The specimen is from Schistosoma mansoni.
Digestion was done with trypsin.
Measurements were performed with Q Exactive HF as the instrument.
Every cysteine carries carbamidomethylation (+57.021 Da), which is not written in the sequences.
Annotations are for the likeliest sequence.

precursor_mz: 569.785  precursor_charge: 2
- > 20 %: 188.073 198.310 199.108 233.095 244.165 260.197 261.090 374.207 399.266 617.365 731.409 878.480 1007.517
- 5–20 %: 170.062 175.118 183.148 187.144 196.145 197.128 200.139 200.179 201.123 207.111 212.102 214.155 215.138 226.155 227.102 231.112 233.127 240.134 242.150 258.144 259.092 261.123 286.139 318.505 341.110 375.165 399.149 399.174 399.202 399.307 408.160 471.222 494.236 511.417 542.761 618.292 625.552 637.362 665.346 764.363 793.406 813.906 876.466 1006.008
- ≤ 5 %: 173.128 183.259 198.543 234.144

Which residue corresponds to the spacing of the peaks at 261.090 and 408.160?
Gap: 147.070 | Match: phenylalanine (F) | Residue mass: 147.068

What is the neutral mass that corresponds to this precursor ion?
The calculation (m/z − 1.00728) × 2 returns 1137.555 Da.

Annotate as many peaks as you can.
NP internal: 212.10
y2-H2O: 226.16
a2: 233.10
PY-CO internal: 233.13
y2: 244.17
b2: 261.09
PY internal: 261.12
PYL internal: 374.21
NPY internal: 375.17
b3: 408.16
y5: 617.37
y6: 731.41
y7: 878.48
y8: 1007.52

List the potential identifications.
MEFNPYLPK - almost certain

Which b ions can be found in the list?
b2 and b3.

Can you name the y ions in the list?
y2, y5, y6, y7 and y8.

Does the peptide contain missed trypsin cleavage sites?
It has none.

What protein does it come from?
Calpain (P27730), residues 57 to 65; it is shared, with other genes numbering 1.